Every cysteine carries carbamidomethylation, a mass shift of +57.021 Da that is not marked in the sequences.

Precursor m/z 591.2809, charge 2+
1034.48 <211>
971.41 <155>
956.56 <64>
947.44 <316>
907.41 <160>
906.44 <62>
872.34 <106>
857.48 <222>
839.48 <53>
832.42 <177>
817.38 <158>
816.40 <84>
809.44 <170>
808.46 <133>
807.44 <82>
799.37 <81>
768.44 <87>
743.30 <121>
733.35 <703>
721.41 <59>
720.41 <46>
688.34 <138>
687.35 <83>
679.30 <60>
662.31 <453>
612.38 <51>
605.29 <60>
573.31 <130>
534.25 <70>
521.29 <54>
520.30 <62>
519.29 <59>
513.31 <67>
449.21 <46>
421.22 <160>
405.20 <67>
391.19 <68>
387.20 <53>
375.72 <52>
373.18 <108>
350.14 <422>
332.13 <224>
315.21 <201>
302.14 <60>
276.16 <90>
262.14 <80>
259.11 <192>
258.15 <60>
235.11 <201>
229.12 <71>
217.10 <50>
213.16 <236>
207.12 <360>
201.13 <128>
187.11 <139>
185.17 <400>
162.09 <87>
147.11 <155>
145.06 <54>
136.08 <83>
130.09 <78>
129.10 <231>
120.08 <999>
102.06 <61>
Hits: {"FSDVAGAEEEK": "99%"}
Modified residues: none; Molecular formula: C50H76N12O21; Precursor error: +19.0 ppm; Measured neutral mass: 1180.547 Da
Fragment assignments: 120.08 [immonium F] | 733.35 [y7] | 662.31 [y6] | 350.14 [b3] | 207.12 [a2] | 947.44 [y9] | 129.10 [y1-H2O] | 332.13 [b3-H2O] | 1034.48 [y10] | 235.11 [b2] | 832.42 [y8] | 421.22 [a4] | 147.11 [y1] | 373.18 [internal SDVA] | 276.16 [y2] | 130.09 [y1-NH3] | 534.25 [y4] | 405.20 [y3] | 102.06 [immonium E] | 302.14 [internal SDV] | 605.29 [y5] | 258.15 [y2-H2O] | 217.10 [b2-H2O] | 449.21 [b4]

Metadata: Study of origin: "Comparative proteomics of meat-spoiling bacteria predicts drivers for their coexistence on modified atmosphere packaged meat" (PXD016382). Experimental condition: material: bacterial cells; medium: meat simulation medium; time: exponential growth phase. Digestion enzyme: trypsin. Acquisition details: instrument Q Exactive HF-X, fragmentation HCD.